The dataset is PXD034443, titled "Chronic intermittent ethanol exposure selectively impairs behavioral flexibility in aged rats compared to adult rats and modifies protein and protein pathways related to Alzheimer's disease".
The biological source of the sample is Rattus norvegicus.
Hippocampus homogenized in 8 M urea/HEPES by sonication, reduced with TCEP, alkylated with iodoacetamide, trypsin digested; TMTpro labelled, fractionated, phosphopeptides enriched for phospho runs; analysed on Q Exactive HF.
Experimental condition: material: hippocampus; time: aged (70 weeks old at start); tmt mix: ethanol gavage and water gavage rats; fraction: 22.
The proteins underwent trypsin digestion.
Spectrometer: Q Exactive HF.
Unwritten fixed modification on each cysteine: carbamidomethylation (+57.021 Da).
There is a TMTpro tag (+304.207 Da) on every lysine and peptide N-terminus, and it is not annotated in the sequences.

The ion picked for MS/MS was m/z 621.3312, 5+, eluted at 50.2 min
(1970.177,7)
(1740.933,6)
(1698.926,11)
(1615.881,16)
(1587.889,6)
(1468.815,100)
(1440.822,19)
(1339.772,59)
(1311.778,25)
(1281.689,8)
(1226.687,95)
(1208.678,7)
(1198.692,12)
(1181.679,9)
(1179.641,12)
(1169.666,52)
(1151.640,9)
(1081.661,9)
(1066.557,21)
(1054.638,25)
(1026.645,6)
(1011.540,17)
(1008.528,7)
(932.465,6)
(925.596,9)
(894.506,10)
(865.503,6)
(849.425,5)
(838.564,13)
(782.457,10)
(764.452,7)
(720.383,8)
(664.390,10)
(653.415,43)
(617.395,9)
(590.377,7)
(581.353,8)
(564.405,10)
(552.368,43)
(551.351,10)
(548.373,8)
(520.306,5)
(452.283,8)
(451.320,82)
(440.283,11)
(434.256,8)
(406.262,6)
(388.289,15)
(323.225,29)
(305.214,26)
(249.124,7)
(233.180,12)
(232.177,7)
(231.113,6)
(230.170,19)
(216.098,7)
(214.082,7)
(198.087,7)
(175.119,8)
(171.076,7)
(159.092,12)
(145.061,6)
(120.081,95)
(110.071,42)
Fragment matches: immonium F = 120.081 | SG internal = 145.061 | NT-H2O internal = 198.087 | NT internal = 216.098 | FT-H2O internal = 231.113 | FT internal = 249.124 | tag ion = 305.214 | b1 = 406.262 | y1 = 451.320 | y2 = 552.368 | y3 = 653.415 | y4-H2O = 764.452 | y4 = 782.457 | b2 = 838.564 | y5-H2O = 865.503 | b3 = 925.596 | a4 = 1026.645 | b4 = 1054.638 | b5 = 1169.666 | a6 = 1198.692 | b6-H2O = 1208.678 | b6 = 1226.687 | a7 = 1311.778 | b7 = 1339.772 | a8 = 1440.822 | b8 = 1468.815 | a9 = 1587.889 | b9 = 1615.881 | b10-H2O = 1698.926
Possible sequences: {"TKSEN(+0.98)GLEFTSSGSANTETTK": 0.99}
Calculated mass: 3101.6186 Da; Precursor error: +0.3 ppm; Explained intensity: 68%; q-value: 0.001; Source protein: Non-selective voltage-gated ion channel VDAC1 (Vdac1, Q9Z2L0); Location: 33-53; Protein's organism: Rattus norvegicus; Precursor neutral mass: 3101.620 Da